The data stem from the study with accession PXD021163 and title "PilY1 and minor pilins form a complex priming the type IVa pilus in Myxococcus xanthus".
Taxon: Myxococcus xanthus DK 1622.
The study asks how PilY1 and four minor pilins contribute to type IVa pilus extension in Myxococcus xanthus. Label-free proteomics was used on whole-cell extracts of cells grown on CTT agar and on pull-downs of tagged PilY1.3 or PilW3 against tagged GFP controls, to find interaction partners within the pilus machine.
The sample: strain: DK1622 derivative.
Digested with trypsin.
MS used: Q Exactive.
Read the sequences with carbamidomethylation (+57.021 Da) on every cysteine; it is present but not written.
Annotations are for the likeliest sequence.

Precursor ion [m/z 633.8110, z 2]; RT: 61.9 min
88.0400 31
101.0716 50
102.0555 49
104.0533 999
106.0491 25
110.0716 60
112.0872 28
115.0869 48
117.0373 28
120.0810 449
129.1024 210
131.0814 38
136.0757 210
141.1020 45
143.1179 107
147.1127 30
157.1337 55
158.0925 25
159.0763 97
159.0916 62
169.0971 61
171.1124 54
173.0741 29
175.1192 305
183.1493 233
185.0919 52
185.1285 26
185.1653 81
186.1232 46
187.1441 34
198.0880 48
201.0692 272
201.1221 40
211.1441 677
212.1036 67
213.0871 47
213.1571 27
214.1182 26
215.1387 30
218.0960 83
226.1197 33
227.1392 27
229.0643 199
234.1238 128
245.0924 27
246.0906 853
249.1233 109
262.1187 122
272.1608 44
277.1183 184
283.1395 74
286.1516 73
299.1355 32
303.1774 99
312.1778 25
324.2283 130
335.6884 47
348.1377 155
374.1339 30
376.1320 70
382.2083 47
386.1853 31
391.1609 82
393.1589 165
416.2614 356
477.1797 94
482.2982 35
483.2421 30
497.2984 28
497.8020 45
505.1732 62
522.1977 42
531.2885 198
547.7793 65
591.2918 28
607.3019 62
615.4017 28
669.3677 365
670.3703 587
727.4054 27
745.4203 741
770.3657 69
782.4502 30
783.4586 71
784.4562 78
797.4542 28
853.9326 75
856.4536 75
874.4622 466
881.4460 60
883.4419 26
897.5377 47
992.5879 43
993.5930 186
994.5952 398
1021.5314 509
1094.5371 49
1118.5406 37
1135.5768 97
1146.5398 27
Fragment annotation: 88.04 immonium D, 101.07 immonium Q, 102.06 immonium E, 104.05 immonium M, 112.09 immonium R-NH3, 120.08 immonium F, 158.09 y1-NH3+, 175.12 y1+, 187.14 internal LT-CO, 215.14 internal LT, 218.10 a2+, 229.06 b2-NH3+, 234.12 internal NF-CO, 246.09 b2+, 249.12 internal FE-CO, 262.12 internal NF, 277.12 internal FE, 286.15 y2-NH3+, 303.18 y2+, 376.13 b3-NH3+, 391.16 internal NFE, 393.16 b3+, 416.26 y3+, 505.17 b4-NH3+, 522.20 b4+, 531.29 y4+, 727.41 y6-H2O+, 745.42 y6+, 856.45 y7-H2O+, 874.46 y7+, 1021.53 y8+, 1118.54 y9-NH3+, 1135.58 y9+
Proposed sequence: MNFELTDIQR (prob. 0.99)
Elemental formula: C54H87N15O18S
Monoisotopic mass: 1265.6074 Da
Error: +0.0 ppm
Cleavages seen: 8 of 9
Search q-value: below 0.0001
Source protein: Cyclohexane-1-carbonyl-CoA dehydrogenase (MXAN_3797, Q1D5U4)
Position in protein: 1-10
Neutral mass: 1265.607 Da
Order not fixed by the main ion series: L5-T6